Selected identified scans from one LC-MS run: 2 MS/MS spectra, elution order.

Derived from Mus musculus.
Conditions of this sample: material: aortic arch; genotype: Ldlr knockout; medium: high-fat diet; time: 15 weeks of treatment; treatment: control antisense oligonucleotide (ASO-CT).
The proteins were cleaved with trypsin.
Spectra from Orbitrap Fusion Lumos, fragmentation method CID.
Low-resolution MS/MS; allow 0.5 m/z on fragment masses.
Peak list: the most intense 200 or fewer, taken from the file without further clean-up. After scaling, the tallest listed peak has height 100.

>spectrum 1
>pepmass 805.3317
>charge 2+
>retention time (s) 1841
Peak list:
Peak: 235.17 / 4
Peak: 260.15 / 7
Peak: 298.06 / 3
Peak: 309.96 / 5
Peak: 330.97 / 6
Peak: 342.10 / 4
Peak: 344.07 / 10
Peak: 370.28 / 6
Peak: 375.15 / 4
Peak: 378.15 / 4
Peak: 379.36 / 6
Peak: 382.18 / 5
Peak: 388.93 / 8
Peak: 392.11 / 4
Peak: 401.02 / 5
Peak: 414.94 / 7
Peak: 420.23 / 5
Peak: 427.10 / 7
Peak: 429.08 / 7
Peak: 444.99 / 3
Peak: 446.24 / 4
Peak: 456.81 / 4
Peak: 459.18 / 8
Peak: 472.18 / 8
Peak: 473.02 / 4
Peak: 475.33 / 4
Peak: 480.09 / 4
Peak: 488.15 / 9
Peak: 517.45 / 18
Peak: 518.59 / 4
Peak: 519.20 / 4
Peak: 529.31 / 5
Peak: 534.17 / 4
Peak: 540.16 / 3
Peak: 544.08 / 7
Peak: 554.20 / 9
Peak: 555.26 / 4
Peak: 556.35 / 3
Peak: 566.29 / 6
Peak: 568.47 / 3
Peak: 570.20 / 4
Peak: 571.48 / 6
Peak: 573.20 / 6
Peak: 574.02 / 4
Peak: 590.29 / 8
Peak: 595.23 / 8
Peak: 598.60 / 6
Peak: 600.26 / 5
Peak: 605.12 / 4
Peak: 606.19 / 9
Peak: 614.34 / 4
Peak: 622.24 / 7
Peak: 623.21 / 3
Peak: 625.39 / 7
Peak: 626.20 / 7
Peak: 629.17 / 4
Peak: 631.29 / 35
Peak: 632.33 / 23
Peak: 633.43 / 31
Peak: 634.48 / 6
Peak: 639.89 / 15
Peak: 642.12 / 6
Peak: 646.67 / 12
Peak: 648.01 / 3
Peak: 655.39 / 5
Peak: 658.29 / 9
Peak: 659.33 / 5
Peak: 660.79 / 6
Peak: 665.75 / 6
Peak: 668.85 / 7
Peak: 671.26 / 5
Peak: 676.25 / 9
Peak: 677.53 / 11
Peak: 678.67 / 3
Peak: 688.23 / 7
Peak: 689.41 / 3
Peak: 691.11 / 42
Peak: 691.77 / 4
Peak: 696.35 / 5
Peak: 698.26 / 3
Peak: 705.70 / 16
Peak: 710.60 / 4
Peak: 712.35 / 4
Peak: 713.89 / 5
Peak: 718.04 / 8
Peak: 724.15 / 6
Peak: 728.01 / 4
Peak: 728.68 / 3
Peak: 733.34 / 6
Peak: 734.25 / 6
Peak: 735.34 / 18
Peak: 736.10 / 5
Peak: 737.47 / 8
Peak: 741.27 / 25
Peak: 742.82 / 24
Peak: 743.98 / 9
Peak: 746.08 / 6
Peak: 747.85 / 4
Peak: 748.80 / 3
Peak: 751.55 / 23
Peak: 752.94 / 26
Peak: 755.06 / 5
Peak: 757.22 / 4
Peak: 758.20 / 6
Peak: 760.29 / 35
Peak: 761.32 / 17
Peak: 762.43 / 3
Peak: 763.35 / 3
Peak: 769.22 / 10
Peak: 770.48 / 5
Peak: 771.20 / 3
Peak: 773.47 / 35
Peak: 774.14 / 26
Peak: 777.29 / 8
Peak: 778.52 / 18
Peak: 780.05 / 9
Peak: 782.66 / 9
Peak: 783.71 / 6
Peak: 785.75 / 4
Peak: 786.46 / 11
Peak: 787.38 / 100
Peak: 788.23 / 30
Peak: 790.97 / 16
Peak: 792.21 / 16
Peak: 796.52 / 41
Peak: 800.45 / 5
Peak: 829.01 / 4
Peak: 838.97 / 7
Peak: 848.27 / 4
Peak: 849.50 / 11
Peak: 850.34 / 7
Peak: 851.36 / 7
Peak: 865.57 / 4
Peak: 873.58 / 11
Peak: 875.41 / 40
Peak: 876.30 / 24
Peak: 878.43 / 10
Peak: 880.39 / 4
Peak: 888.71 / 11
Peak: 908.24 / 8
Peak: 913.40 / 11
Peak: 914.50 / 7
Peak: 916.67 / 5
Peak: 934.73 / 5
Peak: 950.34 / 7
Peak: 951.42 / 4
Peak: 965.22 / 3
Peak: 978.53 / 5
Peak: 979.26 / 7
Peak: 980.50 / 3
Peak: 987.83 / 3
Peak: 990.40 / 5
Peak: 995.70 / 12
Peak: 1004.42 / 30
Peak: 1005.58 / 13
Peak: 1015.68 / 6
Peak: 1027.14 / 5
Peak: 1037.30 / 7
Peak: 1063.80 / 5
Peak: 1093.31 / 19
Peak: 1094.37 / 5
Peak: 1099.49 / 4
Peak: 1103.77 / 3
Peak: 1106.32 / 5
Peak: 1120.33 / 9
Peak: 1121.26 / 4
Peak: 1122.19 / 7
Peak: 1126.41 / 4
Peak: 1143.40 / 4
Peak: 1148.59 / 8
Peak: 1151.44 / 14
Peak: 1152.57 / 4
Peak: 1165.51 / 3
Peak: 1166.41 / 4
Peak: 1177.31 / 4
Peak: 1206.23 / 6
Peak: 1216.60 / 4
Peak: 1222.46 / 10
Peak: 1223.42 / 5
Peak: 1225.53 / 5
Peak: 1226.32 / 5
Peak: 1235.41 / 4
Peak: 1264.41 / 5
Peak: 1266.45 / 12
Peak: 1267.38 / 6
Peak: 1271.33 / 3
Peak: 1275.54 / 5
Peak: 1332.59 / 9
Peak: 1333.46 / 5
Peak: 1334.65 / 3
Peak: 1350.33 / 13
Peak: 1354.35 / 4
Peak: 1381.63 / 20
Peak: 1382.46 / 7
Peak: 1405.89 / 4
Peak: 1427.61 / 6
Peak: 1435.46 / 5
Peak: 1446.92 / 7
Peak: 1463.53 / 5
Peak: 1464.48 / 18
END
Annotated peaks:
260.15	y2
517.45	y4
631.29	y5
760.29	y6
875.41	y7
1004.42	y8
1151.44	y9
1266.45	y10
1381.63	y11
691.11	y11++
344.07	b3
459.18	b4
606.19	b5
735.34	b6
979.26	b8
1093.31	b9
1222.46	b10
1350.33	b11
1463.53	b12
796.52	precursor-H2O++
518.59	y4 M+1
761.32	y6 M+1
876.30	y7 M+1
1005.58	y8 M+1
1094.37	b9 M+1
1152.57	y9 M+1
1223.42	b10 M+1
1267.38	y10 M+1
1382.46	y11 M+1
Potential peptides: {"DLDDM(+15.99)EDENEQLK": "very high, 99%"}
PTMs: oxidation on M5; Share of listed intensity explained: 27%; From protein: PRKC apoptosis WT1 regulator protein (Pawr, Q925B0); Precursor neutral mass: 1608.649 Da

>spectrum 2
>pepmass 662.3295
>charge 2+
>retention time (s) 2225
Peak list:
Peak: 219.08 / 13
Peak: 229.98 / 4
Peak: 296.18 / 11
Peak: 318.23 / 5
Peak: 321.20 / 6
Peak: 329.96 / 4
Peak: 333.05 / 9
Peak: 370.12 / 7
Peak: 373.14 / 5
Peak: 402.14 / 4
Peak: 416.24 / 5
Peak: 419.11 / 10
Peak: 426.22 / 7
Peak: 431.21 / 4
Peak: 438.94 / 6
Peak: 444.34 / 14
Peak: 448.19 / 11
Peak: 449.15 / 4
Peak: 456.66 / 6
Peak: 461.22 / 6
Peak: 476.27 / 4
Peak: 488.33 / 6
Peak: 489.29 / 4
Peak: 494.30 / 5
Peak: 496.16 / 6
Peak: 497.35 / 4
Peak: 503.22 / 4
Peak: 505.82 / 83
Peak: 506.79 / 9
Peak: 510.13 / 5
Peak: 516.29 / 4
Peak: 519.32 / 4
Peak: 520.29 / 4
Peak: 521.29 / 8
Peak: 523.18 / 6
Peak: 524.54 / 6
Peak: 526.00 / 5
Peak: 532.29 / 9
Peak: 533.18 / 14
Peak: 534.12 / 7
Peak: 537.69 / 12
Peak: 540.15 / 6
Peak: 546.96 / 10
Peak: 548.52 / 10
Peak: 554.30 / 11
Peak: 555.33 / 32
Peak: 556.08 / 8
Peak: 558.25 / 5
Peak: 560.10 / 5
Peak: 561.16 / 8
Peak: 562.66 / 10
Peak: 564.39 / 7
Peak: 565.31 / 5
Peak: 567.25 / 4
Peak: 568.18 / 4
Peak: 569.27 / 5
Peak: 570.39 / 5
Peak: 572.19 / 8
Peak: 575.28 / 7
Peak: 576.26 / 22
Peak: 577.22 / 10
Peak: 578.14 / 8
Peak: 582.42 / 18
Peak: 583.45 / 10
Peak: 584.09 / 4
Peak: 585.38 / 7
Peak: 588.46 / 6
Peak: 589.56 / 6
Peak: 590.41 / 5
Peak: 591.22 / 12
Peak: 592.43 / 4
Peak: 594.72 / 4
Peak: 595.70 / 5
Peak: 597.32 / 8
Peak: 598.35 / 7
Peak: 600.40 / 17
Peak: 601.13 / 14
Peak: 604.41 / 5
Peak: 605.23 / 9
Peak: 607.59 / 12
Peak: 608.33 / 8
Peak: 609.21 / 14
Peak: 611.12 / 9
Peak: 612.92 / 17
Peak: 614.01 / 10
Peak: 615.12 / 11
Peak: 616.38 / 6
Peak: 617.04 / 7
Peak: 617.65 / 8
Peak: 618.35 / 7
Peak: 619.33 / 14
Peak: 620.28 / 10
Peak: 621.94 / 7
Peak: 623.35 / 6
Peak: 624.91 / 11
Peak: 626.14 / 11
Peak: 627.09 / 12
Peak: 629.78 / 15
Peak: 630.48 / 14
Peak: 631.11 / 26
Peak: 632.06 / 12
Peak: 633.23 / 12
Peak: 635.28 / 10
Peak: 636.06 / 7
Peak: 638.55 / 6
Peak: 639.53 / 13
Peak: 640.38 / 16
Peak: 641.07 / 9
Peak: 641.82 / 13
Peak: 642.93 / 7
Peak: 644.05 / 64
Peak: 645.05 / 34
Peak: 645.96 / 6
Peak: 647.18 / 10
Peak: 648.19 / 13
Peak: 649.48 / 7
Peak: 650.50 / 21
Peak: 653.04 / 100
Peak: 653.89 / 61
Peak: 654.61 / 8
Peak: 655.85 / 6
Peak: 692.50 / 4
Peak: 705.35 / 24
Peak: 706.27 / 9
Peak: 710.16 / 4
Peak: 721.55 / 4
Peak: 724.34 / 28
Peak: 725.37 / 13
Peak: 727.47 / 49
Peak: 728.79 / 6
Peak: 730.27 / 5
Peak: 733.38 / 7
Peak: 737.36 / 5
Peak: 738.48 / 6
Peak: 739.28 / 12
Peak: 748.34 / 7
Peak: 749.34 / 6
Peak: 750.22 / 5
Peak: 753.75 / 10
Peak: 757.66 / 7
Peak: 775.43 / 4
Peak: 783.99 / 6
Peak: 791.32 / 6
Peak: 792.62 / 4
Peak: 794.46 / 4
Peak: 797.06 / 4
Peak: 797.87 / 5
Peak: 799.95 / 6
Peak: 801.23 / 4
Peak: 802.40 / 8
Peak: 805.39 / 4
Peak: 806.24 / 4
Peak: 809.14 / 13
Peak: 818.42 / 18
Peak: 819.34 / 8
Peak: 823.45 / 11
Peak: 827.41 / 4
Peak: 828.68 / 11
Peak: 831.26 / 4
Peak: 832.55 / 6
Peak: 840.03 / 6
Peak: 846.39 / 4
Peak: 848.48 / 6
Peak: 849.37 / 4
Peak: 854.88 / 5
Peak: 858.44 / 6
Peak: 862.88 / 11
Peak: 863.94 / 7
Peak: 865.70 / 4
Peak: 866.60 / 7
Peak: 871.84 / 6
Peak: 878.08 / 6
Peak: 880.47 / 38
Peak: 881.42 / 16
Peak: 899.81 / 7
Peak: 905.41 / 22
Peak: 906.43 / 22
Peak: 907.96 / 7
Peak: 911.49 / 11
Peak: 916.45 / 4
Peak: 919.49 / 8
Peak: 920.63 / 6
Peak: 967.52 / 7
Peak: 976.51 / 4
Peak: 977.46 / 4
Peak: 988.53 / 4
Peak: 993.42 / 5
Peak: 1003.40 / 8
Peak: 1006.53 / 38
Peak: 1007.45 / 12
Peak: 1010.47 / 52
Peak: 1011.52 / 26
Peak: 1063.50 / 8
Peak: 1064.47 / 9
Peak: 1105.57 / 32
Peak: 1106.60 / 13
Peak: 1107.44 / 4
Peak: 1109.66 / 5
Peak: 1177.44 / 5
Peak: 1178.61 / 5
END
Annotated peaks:
461.22	y4
576.26	y5
705.35	y6
818.42	y7
905.41	y8
1006.53	y9
1105.57	y10
219.08	b2
318.23	b3
419.11	b4
619.33	b6
748.34	b7
1063.50	b10
1177.44	b11
558.25	y5-H2O
988.53	y9-H2O
653.04	precursor-H2O++
577.22	y5 M+1
706.27	y6 M+1
819.34	y7 M+1
1007.45	y9 M+1
1106.60	y10 M+1
1178.61	b11 M+1
Potential peptides: {"AM(+15.99)VTSLEDSLNK": "very high, 99%"}
PTMs: oxidation on M2; Share of listed intensity explained: 18%; From protein: Nucleoprotein TPR (Tpr, F6ZDS4); Precursor neutral mass: 1322.644 Da